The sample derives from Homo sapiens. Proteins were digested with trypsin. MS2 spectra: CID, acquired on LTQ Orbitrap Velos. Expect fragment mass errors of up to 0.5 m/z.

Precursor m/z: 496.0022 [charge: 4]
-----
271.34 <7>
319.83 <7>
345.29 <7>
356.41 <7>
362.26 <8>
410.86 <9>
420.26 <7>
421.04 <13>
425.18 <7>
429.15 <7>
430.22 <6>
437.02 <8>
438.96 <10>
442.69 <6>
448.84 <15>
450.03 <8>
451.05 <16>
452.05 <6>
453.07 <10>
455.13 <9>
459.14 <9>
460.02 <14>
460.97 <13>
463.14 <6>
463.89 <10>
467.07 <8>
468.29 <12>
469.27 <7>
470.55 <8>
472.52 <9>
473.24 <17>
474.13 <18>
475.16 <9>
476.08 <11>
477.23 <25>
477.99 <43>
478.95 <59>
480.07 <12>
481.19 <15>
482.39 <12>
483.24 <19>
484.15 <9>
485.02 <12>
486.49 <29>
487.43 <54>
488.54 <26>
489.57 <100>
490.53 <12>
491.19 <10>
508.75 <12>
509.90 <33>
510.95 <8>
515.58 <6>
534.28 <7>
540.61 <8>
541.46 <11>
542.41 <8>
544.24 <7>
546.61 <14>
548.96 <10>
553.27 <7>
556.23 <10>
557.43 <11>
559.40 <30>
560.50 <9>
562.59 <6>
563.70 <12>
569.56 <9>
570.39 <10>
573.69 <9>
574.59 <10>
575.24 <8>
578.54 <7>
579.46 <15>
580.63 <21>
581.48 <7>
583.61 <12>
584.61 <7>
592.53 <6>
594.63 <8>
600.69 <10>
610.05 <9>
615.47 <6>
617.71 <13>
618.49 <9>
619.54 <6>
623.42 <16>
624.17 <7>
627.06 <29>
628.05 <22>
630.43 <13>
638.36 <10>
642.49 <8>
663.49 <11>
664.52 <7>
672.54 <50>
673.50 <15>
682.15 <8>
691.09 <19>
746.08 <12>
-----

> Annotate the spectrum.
[(362.26, "y3"), (491.19, "y4"), (638.36, "y5"), (570.39, "y9^2+"), (627.06, "y10^2+"), (691.09, "y11^2+"), (544.24, "b5"), (672.54, "b12^2+"), (746.08, "b13^2+")]

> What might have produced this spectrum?
LKSQSGQIKEEDFEQSK [99%]

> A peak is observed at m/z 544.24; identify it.
m/z 544.24, ion b5, the first 5 residues (LKSQS), charge 1+.

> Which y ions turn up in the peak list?
y3, y4, y5, y9, y10 and y11.